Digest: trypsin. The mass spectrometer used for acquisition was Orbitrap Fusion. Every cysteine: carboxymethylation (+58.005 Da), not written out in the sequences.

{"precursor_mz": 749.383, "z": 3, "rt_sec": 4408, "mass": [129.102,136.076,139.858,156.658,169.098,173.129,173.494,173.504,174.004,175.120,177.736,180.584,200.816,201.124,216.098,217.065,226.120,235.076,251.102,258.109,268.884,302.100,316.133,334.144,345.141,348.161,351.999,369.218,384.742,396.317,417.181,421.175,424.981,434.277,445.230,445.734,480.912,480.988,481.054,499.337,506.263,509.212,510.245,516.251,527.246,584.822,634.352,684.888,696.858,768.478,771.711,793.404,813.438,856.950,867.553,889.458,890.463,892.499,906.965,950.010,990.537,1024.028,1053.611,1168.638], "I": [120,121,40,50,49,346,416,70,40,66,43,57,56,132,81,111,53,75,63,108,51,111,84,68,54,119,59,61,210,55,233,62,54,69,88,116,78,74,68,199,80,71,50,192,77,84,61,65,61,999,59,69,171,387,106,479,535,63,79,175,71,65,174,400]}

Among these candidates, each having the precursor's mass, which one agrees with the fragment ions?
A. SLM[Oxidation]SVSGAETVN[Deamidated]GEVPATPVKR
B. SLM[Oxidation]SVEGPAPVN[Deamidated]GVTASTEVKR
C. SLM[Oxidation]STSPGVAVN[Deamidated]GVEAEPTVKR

Chosen: A (SLM[Oxidation]SVSGAETVN[Deamidated]GEVPATPVKR). b and y ions with a match: 16 for A, 5 for B and 4 for C.

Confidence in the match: 0.99
Fragment annotation:
ion	m/z
y1+	175.120
y4+	499.337
y7+	768.478
y7++	384.742
y8+	867.553
y8++	434.277
y10+	1053.611
y11+	1168.638
y11++	584.822
y12++	634.352
y13++	684.888
y16++	813.438
y17++	856.950
y19++	950.010
b2+	201.124
b3+	348.161
b4-H2O+	417.181
b5-H2O+	516.251
a2+	173.129
int. PA	169.098
int. SGA	216.098
int. M[Oxidation]S-H2O	217.065
int. M[Oxidation]S	235.076
int. GAE	258.109
int. N[Deamidated]GE	302.100
int. M[Oxidation]SV-H2O	316.133
int. M[Oxidation]SV	334.144
int. SGAE	345.141
int. VPAT	369.218
int. M[Oxidation]SVS	421.175